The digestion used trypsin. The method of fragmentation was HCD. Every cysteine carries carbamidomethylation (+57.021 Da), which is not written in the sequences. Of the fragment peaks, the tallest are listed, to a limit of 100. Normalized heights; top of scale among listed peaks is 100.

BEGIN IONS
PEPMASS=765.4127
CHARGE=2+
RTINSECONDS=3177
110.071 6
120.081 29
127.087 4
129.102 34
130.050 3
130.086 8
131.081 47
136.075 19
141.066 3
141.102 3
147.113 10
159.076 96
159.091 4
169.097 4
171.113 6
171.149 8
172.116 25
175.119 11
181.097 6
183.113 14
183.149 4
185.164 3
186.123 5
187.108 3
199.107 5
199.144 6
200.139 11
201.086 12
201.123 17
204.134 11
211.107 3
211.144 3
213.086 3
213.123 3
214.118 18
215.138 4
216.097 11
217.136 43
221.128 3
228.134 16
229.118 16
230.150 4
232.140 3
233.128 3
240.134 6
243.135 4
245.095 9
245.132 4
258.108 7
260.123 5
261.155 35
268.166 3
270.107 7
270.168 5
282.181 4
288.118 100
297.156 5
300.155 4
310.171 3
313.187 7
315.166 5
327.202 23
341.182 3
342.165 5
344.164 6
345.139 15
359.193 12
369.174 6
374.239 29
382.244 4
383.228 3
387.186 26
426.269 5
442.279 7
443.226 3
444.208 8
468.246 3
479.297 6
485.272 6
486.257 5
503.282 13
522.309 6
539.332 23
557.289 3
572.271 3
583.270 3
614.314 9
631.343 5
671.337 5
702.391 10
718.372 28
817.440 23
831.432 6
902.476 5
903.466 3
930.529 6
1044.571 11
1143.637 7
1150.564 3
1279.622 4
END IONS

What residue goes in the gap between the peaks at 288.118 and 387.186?
A gap of 99.068 fits valine (V), residue mass 99.068.

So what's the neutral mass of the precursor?
Multiplying (m/z − 1.00728) by 2 gives a neutral mass of 1528.811 Da.

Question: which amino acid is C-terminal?
Lysine, symbol K.

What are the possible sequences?
SAEVVNIVSQELGGK
How sure: confident, 99%

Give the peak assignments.
b3 288.12; b2 159.08; a2 131.08; y3 261.16; y1-H2O 129.10; y4 374.24; y7 718.37; b4 387.19; VNI internal 327.20; y8 817.44; VN internal 214.12; EV-CO internal 201.12; NI internal 228.13; EV internal 229.12; SQE internal 345.14; y5 503.28; AE internal 201.09; a4 359.19; SQ internal 216.10; NI-CO internal 200.14; y2 204.13; y10 1044.57; y1 147.11; y6-NH3 614.31; VV-CO internal 171.15; VSQE internal 444.21; y1-NH3 130.09; QE internal 258.11; y11 1143.64; b3-H2O 270.11; VVN internal 313.19; y5-H2O 485.27; b4-H2O 369.17; VV internal 199.14; LG internal 171.11; y9 930.53; a3 260.12; y2-H2O 186.12; VSQ internal 315.17; y6 631.34; b5 486.26; VVNI internal 426.27; VSQ-H2O internal 297.16; AEV internal 300.16; EL-CO internal 215.14; EL internal 243.14; y2-NH3 187.11; EV-H2O internal 211.11; b5-H2O 468.25; b2-H2O 141.07; b6-NH3 583.27

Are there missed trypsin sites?
There are none.